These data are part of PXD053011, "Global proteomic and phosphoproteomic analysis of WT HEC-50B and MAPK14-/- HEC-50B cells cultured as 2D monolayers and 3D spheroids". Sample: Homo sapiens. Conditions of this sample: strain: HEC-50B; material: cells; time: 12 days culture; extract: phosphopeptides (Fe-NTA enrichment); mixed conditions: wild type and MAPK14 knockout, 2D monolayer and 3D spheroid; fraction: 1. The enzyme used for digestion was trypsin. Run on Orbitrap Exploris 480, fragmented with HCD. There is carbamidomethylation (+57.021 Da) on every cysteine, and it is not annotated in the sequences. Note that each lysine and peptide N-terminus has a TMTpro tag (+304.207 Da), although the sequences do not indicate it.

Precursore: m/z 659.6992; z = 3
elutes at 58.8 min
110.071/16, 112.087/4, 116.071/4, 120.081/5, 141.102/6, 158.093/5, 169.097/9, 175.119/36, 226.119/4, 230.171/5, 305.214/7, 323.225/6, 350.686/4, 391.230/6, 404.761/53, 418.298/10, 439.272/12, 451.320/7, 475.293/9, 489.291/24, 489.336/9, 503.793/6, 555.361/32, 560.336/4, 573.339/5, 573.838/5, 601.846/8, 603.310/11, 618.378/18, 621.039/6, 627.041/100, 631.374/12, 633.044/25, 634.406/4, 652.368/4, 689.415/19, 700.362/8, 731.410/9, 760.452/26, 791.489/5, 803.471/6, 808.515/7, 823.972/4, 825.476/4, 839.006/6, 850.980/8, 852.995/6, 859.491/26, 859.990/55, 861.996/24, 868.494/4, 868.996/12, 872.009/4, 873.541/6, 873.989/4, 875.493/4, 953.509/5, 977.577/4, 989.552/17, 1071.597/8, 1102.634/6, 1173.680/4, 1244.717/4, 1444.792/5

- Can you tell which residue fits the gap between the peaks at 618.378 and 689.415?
  The gap amounts to 71.037; the matching residue is alanine (A) at residue mass 71.037.

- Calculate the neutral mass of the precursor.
  1976.076 Da, calculated as (m/z − 1.00728) × 3.

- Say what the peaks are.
  627.041 = precursor-H3PO4³⁺; 404.761 = y7²⁺; 175.119 = y1; 555.361 = y5; 760.452 = b5; 689.415 = b4; 618.378 = b3; 439.272 = y8-H3PO4²⁺; 631.374 = y12-H3PO4²⁺; 418.298 = b1; 731.410 = y14-H3PO4²⁺; 169.097 = internal-PA; 489.336 = b2; 1071.597 = b8-H3PO4; 808.515 = y7; 305.214 = whole tag; 141.102 = internal-PA-CO; 852.995 = b14-H3PO4²⁺; 873.541 = b6; 803.471 = b13-H3PO4²⁺; 503.793 = y9-H3PO4²⁺; 791.489 = y7-NH3; 158.093 = y1-NH3; 634.406 = internal-PRPALV; 112.087 = immonium R-NH3; 560.336 = y10-H3PO4²⁺

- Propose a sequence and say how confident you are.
  LAEAALES[Phospho]PRPALVR, confident

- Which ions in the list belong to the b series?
  b1, b2, b3, b4, b5 and b6.

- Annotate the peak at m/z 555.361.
  At m/z 555.361 the ion is y5, which denotes the last 5 residues (PALVR), charge 1+.

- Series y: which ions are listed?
  y1, y5 and y7.

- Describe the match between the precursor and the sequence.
  Compared with the calculated m/z (659.7000), the error amounts to -1.2 ppm.